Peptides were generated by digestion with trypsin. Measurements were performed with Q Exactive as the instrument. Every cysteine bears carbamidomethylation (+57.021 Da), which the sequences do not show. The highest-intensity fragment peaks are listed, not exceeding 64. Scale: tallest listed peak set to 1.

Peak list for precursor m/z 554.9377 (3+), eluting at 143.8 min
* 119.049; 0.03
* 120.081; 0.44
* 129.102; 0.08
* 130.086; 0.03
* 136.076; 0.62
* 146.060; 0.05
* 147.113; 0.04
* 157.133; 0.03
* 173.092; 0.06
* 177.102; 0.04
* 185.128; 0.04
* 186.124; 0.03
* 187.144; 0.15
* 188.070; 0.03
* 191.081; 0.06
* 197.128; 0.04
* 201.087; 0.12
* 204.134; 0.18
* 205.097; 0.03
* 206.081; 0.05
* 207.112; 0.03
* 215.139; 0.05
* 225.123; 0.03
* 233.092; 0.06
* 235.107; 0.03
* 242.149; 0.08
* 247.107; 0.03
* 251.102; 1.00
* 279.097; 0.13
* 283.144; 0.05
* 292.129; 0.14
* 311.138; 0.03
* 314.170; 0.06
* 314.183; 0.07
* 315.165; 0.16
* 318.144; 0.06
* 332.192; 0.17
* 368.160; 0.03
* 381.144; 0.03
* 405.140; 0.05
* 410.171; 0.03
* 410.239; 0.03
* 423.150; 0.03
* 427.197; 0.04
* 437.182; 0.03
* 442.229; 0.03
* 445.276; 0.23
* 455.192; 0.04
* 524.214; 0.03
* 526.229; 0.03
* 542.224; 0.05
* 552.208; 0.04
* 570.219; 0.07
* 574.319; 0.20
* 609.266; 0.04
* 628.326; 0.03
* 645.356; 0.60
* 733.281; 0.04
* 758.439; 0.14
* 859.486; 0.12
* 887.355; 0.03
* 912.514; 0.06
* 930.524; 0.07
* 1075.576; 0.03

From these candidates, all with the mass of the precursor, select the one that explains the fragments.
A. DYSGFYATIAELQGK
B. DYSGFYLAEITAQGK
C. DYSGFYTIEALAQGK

DYSGFYATIAELQGK, option A.

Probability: 0.99
Fragment annotation: y(1) +K = 147.113, y(2) +G = 204.134, y(3) +Q = 332.192, y(4) +L = 445.276, y(5) +E = 574.319, y(6) +A = 645.356, y(7) +I = 758.439, y(8) +T = 859.486, y(9) +A = 930.524, b(2) +DY = 279.097, b(4) +SG = 423.150, b(5) +F = 570.219, b(6) +Y = 733.281, y(1)-H2O = 129.102, y(1)-NH3 = 130.086, y(2)-H2O = 186.124, y(3)-H2O = 314.183, y(3)-NH3 = 315.165, y(6)-NH3 = 628.326, y(9)-H2O = 912.514, y(10)-H2O = 1075.576, b(4)-H2O = 405.140, b(5)-H2O = 552.208, b(8)-H2O = 887.355, a(2) = 251.102, a(5) = 542.224, int IA-CO = 157.133, int AT = 173.092, int GF-CO = 177.102, int IA = 185.128, int TI-CO = 187.144, int TI-H2O = 197.128, int AE = 201.087, int GF = 205.097, int YA-CO = 207.112, int TI = 215.139, int YA = 235.107, int LQ = 242.149, int FY-CO = 283.144, int SGF = 292.129, int FY = 311.138, int IAE = 314.170, int GFY = 368.160, int AELQ = 442.229, int YSGF = 455.192, imm F = 120.081, imm Y = 136.076